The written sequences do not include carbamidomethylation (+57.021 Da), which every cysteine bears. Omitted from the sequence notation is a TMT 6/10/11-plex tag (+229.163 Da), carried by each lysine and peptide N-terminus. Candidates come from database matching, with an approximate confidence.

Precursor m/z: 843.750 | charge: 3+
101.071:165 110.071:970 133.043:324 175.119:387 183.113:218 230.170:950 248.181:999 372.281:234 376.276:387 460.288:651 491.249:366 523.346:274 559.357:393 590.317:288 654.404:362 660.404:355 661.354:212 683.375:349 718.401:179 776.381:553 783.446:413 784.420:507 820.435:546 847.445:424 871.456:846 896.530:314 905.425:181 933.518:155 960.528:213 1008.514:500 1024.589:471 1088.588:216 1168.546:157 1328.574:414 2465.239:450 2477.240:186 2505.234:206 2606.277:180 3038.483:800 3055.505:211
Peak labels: 376.276 -> y1 +K, 523.346 -> y2 +F, 683.375 -> y3 +C, 784.420 -> y4 +T, 871.456 -> y5 +S, 1008.514 -> y6 +H, 1168.546 -> y7 +C, 1328.574 -> y8 +C, 718.401 -> b4, 847.445 -> b5 +E, 960.528 -> b6 +L, 1088.588 -> b7 +Q, 654.404 -> b4-CH4SO, 783.446 -> b5-CH4SO, 896.530 -> b6-CH4SO, 1024.589 -> b7-CH4SO, 101.071 -> Imm-Q, 110.071 -> Imm-H, 133.043 -> Imm-C(cam), 230.170 -> intact tag
Possible peptides:
1. M[Oxidation]ILDELQICCHSTCFK, probability 99%
Mods: oxidation on M1; Molecular formula: C102[13C]8H179N25[15N]2O32S4; Intensity explained: 53%; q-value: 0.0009; Protein: Sciellin (SCEL, O95171); Measured neutral mass: 2528.228 Da

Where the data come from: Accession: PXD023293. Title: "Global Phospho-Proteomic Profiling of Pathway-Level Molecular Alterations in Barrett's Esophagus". The sample originates from Homo sapiens. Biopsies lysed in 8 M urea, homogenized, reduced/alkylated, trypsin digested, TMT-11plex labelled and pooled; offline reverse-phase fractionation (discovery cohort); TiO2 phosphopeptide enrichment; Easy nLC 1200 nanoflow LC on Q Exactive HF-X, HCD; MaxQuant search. Conditions of this sample: material: esophageal biopsy; multiplexed: Barrett's esophagus, paired adjacent normal and non-Barrett's control biopsies. The digesting enzyme was trypsin. Instrument | Q Exactive HF-X. Fragments with a clear isotope pattern were recalculated as singly charged ions.